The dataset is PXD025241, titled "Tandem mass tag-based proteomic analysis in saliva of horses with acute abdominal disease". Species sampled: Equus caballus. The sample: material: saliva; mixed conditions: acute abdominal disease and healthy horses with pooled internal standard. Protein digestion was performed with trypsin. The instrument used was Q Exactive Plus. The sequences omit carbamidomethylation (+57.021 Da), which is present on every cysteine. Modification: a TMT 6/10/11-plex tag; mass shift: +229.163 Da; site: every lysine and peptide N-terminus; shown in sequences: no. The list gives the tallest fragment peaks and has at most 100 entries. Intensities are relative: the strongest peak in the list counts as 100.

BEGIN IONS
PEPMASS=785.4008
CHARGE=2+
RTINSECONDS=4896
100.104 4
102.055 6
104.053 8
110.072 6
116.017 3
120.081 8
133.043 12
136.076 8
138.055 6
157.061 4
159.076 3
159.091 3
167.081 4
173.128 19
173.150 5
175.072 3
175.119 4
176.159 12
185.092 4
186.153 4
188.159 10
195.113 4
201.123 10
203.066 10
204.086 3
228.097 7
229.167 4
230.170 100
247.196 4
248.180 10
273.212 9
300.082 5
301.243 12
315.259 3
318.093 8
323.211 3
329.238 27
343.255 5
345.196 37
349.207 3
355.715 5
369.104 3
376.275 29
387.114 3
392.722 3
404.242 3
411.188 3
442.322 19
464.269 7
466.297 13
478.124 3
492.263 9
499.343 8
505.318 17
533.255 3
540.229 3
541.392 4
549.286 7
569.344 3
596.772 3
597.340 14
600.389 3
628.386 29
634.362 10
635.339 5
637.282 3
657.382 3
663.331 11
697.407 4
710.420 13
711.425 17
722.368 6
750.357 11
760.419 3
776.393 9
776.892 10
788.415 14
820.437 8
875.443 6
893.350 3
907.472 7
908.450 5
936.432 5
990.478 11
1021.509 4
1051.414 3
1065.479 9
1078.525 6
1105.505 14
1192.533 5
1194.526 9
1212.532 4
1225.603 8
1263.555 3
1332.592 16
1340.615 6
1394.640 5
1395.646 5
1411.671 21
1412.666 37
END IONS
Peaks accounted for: 376.275 y1, 505.318 y2, 634.362 y3, 820.437 y4, 907.472 y5, 1021.509 y6, 1078.525 y7, 1225.603 y8, 345.196 b1, 492.263 b2, 549.286 b3, 663.331 b4, 750.357 b5, 936.432 b6, 1065.479 b7, 1194.526 b8, 464.269 a2, 722.368 a5, 908.450 a6, 776.393 p-H2O++, 776.892 p-NH3++, 102.055 immonium E, 120.081 immonium F, 159.091 immonium W, 230.170 cleaved tag
Proposed peptide: DFGNSWEEK
Match confidence: firm, 99%
Formula: C65[13C]8H106N14[15N]2O22
Calculated mass: 1568.7877 Da
Precursor error: -0.4 ppm
Explained intensity: 37%
Bonds covered: 8 of 8
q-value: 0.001
Taxon: Equus caballus
Measured neutral mass: 1568.787 Da
Order not shown by the fragments: none